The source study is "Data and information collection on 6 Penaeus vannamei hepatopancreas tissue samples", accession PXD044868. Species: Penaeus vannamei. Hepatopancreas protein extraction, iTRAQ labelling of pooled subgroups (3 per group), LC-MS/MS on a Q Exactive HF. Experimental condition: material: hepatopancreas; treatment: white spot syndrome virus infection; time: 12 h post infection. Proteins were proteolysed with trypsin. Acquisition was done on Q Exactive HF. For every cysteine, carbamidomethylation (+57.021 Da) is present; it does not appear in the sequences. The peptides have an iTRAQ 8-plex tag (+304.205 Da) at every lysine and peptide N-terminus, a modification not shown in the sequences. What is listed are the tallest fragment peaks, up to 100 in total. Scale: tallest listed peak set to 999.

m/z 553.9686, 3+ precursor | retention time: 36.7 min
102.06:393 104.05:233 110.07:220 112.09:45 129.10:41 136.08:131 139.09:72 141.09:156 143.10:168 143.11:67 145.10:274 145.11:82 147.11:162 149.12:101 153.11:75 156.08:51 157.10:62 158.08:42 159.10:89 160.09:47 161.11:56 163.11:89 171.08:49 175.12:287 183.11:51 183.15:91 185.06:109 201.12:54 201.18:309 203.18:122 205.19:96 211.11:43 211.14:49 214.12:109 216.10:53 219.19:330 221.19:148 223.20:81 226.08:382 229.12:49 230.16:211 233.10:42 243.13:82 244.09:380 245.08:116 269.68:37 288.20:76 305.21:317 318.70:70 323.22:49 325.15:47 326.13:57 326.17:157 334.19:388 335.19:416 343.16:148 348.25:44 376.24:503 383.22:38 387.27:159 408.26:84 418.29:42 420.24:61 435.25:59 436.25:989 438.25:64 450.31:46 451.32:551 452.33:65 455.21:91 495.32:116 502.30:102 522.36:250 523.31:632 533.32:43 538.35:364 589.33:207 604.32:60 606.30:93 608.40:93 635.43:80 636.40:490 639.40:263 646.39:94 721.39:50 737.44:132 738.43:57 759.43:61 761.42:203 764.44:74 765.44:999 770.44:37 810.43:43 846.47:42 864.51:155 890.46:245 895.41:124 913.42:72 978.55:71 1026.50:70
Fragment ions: 451.32 -> y1; 538.35 -> y2; 269.68 -> y2++; 639.40 -> y3; 770.44 -> y4; 436.25 -> b1; 646.39 -> b3; 761.42 -> b4; 890.46 -> b5; 408.26 -> a1; 326.17 -> int. PID; 455.21 -> int. PIDE; 102.06 -> immonium E; 104.05 -> immonium M
Candidate: MPIDEMTSK
Assignment confidence: 0.99
Modified residues: only the fixed ones
Elemental formula: C57[13C]14H122N16[15N]2O22S2
Theoretical neutral mass: 1658.8833 Da
Matched intensity: 24%
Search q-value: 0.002
Source protein: type I protein arginine methyltransferase (C7M84_000925, A0A423TV72)
Position in protein: 13-21
Order taken from the database: P2-I3